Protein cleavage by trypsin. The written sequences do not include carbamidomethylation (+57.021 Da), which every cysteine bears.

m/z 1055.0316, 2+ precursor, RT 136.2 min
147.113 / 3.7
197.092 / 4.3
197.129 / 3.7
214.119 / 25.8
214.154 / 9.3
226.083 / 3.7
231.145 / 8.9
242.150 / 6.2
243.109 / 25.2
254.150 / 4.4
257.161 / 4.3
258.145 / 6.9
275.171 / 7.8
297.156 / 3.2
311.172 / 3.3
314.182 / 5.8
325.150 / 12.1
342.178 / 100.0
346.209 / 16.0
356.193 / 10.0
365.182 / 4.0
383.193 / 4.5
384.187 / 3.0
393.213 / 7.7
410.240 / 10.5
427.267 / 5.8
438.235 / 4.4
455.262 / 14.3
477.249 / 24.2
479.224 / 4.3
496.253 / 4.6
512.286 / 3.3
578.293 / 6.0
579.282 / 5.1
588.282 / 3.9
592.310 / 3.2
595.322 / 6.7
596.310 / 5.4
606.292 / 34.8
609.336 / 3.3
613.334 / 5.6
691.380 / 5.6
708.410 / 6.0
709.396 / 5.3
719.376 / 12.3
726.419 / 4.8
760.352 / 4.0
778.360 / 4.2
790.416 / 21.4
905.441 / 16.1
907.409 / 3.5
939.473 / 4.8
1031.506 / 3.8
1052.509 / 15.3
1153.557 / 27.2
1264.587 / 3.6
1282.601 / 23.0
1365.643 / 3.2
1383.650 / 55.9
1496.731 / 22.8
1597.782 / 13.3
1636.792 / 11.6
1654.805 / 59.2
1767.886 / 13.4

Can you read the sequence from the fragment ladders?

Precursor: m/z 1055.0316; charge: 2+; neutral mass: 2108.049 Da.

The y ladder begins at 19.018 (water plus a proton) and is read from the C-terminus:
y1 147.113: +128.095 = K
y2 275.171: +128.058 = Q
y3 346.209: +71.038 = A
y4 477.249: +131.040 = M
y5 606.292: +129.043 = E
y6 719.376: +113.084 = L/I
y7 790.416: +71.040 = A
y8 905.441: +115.025 = D
y9 1052.509: +147.068 = F
y10 1153.557: +101.048 = T
y11 1282.601: +129.044 = E
y12 1383.650: +101.049 = T
y13 1496.731: +113.081 = L/I
y14 1597.782: +101.051 = T
y15 1654.805: +57.023 = G
y16 1767.886: +113.081 = L/I
Last y ion to MH+: 341.17 = a stretch of undetermined residues

Stepping through the b ions from the N-terminus, beginning from a proton (1.007):
b2 214.119: +213.112 = a gap that may be G + R, or N + V (this step gives no order)
b3 342.178: +128.059 = Q
b4 455.262: +113.084 = L/I
b5 512.286: +57.024 = G
b6 613.334: +101.048 = T
b7 726.419: +113.085 = L/I

These steps get as far as <213.112>QLGTLTETFDALEMAQK, leaving the gaps open. Any L could be I.

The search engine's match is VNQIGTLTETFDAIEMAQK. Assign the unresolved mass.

- VN: calculated 213.111, observed 213.112
The whole peptide comes to 2108.046 Da, against 2108.049 measured.

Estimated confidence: secure, 99%
Annotated peaks: 147.113 (y1+); 197.092 (b2-NH3+); 214.119 (b2+); 214.154 (int. QI-CO); 242.150 (int. QI); 243.109 (int. NQ); 257.161 (y2-H2O+); 258.145 (y2-NH3+); 275.171 (y2+); 314.182 (a3+); 325.150 (b3-NH3+); 342.178 (b3+); 346.209 (y3+); 356.193 (int. NQI); 427.267 (a4+); 438.235 (b4-NH3+); 455.262 (b4+); 477.249 (y4+); 512.286 (b5+); 588.282 (y5-H2O+); 595.322 (b6-H2O+); 596.310 (b6-NH3+); 606.292 (y5+); 613.334 (b6+); 708.410 (b7-H2O+); 709.396 (b7-NH3+); 719.376 (y6+); 726.419 (b7+); 790.416 (y7+); 905.441 (y8+); 939.473 (b9-NH3+); 1052.509 (y9+); 1153.557 (y10+); 1264.587 (y11-H2O+); 1282.601 (y11+); 1365.643 (y12-H2O+); 1383.650 (y12+); 1496.731 (y13+); 1597.782 (y14+); 1636.792 (y15-H2O+); 1654.805 (y15+); 1767.886 (y16+)